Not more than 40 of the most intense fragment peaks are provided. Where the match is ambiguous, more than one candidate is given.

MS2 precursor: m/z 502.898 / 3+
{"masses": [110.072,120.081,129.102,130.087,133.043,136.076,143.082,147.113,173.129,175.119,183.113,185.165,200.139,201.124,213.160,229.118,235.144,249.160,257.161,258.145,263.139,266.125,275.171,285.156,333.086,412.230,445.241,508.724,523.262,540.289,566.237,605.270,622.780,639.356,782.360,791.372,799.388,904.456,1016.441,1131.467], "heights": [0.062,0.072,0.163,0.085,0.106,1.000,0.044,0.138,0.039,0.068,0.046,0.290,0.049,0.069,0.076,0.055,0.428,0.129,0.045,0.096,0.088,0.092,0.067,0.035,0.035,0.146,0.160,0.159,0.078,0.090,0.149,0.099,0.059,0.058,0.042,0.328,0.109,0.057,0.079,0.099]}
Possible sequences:
1. VYLDGC[+57.0215]C[+57.0215]VQHQK [high, 99%]
Modified residues: carbamidomethylation on C6 and carbamidomethylation on C7
Molecular formula: C63H99N19O20S2
Monoisotopic mass: 1505.6755 Da
Explained intensity: 71%
Cleavages seen: 9 of 11
From protein: E1 ubiquitin-activating enzyme (uba7, A0A671XK77)
Protein's organism: Sparus aurata
Order not fixed by the main ion series: V1-Y2, G5-C6
What each peak is: 136.076 [imm. Y] | 235.144 [a2+] | 129.102 [y1-H2O+] | 508.724 [y8++] | 566.237 [y9++] | 412.230 [y3+] | 147.113 [y1+] | 799.388 [y6+] | 133.043 [imm. C(cam)] | 1131.467 [y9+] | 258.145 [y2-NH3+] | 266.125 [int. QH] | 540.289 [y4+] | 263.139 [b2+] | 130.087 [y1-NH3+] | 1016.441 [y8+] | 523.262 [y4-NH3+] | 201.124 [int. LD-CO] | 275.171 [y2+] | 110.072 [imm. H] | 622.780 [y10++] | 639.356 [y5+] | 229.118 [int. LD] | 257.161 [y2-H2O+] | 782.360 [y6-NH3+] | 333.086 [int. DGC[+57.0215]]

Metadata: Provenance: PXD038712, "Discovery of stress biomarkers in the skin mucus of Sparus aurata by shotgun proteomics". The origin of the sample is Sparus aurata. Conditions of this sample: material: skin mucus; treatment: hypoxia. The digest was prepared with trypsin. Run on Q Exactive.